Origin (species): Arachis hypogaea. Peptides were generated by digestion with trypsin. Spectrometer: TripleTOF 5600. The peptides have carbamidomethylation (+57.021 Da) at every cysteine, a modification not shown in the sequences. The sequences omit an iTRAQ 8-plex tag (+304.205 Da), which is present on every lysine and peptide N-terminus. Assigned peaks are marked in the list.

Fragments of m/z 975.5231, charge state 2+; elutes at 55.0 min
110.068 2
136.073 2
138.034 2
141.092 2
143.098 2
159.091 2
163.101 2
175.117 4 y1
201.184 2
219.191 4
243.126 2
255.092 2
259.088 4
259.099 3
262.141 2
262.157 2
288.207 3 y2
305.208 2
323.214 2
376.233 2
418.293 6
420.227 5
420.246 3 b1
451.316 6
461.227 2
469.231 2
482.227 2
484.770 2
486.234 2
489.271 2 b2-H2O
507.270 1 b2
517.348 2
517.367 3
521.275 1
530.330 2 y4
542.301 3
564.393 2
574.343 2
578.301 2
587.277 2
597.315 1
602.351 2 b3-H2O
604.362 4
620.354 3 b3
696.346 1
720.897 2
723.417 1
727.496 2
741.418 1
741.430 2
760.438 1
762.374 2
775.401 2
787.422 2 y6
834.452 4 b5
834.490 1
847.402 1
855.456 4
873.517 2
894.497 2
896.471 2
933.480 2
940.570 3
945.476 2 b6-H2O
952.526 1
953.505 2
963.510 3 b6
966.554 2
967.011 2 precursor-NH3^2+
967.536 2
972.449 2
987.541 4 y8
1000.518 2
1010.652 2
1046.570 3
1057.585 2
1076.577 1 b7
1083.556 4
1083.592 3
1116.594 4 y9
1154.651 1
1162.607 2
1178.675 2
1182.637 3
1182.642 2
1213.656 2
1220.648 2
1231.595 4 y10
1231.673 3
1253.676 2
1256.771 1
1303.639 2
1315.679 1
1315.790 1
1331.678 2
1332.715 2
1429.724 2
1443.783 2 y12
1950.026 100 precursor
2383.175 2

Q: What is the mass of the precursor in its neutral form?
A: Evaluating 2 × (m/z − 1.00728) gives 1949.032 Da.

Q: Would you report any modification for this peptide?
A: No reportable modification.

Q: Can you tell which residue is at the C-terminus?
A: That is arginine (R).

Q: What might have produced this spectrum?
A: DSLVDELSQELELR [firm]

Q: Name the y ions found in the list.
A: y1, y2, y4, y6, y8, y9, y10 and y12.

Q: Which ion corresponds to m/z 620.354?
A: You are looking at b3 at m/z 620.354, which corresponds to the first 3 residues (DSL), charge 1+.

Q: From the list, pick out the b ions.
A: b1, b2, b3, b5, b6 and b7.

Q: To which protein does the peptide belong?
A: WIT1/2 N-terminal helical bundle domain-containing protein (Ahy_A03g016214, A0A445E2K3), residues 302 to 315; the same sequence is also encoded elsewhere (other genes: 1).